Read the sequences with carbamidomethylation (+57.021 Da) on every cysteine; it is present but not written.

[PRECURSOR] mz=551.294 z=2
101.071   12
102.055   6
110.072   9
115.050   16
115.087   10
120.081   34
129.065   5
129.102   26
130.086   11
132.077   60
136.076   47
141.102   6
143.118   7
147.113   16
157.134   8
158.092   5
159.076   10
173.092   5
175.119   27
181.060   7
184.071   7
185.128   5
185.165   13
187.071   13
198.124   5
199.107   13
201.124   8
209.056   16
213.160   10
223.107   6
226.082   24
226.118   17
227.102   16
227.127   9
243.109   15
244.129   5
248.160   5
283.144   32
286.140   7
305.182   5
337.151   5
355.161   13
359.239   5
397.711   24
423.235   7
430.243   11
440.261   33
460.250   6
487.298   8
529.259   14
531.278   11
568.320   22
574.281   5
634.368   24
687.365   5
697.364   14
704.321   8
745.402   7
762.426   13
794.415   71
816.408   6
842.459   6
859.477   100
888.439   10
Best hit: NQPQFQALR
P(correct): 99%
Elemental formula: C48H76N16O14
Bonds covered: 6 of 8
Measured neutral mass: 1100.573 Da
Stretches of unproven order: N1-Q2, A7-L8
Labelled peaks:
* 101.071 = imm Q
* 120.081 = imm F
* 158.092 = y1-NH3
* 175.119 = y1
* 226.082 = b2-NH3
* 243.109 = b2
* 359.239 = y3
* 430.243 = y7++
* 487.298 = y4
* 634.368 = y5
* 745.402 = y6-NH3
* 762.426 = y6
* 842.459 = y7-NH3
* 859.477 = y7

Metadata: The sample derives from Chlorella vulgaris. Recorded for this sample: material: whole cells; treatment: spark discharge; extract: pellet; time: directly processed. The peptides come from proteins digested with trypsin. How were the spectra acquired? On Q Exactive, using HCD.